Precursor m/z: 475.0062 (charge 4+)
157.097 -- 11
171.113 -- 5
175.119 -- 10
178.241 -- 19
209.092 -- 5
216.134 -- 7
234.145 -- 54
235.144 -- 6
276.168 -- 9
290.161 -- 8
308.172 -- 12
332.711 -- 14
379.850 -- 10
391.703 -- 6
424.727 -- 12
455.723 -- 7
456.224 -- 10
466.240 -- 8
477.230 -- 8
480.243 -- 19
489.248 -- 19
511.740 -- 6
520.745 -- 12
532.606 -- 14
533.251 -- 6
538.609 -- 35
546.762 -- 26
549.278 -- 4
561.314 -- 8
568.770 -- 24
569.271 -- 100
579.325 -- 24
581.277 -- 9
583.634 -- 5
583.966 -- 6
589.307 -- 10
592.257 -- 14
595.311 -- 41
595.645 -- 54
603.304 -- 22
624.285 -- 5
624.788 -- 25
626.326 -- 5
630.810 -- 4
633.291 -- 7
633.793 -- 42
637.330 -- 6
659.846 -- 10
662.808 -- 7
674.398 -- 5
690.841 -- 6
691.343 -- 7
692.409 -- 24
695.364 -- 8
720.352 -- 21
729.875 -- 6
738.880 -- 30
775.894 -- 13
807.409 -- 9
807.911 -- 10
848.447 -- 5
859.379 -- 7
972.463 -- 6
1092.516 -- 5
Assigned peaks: 171.11 b2, 216.13 y2-H2O, 234.15 y2, 308.17 internal GIH, 424.73 y7^2, 477.23 y4, 480.24 y8-H2O^2, 489.25 y8^2, 538.61 y14^3, 546.76 y9^2, 561.31 b6-H2O, 579.33 b6, 592.26 y5, 595.31 y16^3, 595.65 y16^3 isotope, 603.30 y10^2, 659.85 y11^2, 674.40 b7-H2O, 692.41 b7, 695.36 y12^2, 720.35 y6, 729.88 y13-H2O^2, 738.88 y13^2, 807.41 y14^2, 807.91 y14^2 isotope, 848.45 y7, 1092.52 y9
Potential peptides:
* LGIHSALLDEKKDQDSK - 0.99
PTMs: none
Chemical formula: C81H137N23O29
Theoretical neutral mass: 1895.9953 Da
Mass error: +0.2 ppm
Source protein: Glutaredoxin-related protein 5, mitochondrial (GLRX5, Q86SX6)
Order taken from the database: Q14-D15, S16-K17

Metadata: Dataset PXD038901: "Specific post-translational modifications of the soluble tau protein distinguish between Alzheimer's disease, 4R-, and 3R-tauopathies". Species: Homo sapiens. Conditions of this sample: material: post mortem brain cortex. Proteolysis was carried out with trypsin. Tandem mass spectra were obtained on Orbitrap Fusion Lumos by means of HCD fragmentation.